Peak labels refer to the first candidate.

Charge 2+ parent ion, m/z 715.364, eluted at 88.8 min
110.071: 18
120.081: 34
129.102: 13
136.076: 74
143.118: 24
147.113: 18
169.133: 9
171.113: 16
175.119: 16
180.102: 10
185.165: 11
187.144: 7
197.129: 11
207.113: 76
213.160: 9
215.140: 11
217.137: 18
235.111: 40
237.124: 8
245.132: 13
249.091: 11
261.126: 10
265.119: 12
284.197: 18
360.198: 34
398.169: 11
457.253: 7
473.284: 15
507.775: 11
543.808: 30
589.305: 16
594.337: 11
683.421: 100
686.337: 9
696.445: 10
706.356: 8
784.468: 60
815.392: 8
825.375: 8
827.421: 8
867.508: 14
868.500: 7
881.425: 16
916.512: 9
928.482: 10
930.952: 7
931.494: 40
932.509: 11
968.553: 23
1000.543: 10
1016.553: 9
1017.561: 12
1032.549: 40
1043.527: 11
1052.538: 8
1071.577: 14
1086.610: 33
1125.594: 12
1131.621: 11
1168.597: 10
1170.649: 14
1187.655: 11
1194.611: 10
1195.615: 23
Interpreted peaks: 175.119 y1; 360.198 y3; 473.284 y4; 683.421 y6; 784.468 y7; 931.494 y8; 1032.549 y9; 1195.615 y10; 235.111 b2; 398.169 b3; 867.508 y8-64; 457.253 y8-18^2; 968.553 y9-64; 507.775 y9-18^2; 1131.621 y10-64; 589.305 y10-18^2; 207.113 a2; 706.356 precursor-18^2; 143.118 int LG-28; 171.113 int LG; 237.124 int YT-28; 249.091 int TM[+15.9949]; 265.119 int YT; 284.197 int LLG; 120.081 immonium F; 136.076 immonium Y
Peptide call: SFYTM[+15.9949]TPLLGQR
Estimated confidence: secure, 99%
PTMs: oxidation on M5; Cleavages seen: 8 of 11; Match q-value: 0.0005; Protein match: Epoxide hydrolase 1 (Ephx1, P07687); Protein positions: 256-267; Taxon: Rattus norvegicus; Order not shown by the fragments: S1-F2, P7-L8, G10-Q11

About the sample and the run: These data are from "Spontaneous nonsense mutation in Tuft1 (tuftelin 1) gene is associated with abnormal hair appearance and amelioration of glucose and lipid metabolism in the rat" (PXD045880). Sampled organism(s): Rattus norvegicus. Sample conditions: strain: BXH6 recombinant inbred; material: liver; genotype: Tuft1 nonsense mutant. Enzymatic digestion was performed using trypsin. The instrument was Orbitrap Exploris 480, and the fragmentation method was HCD.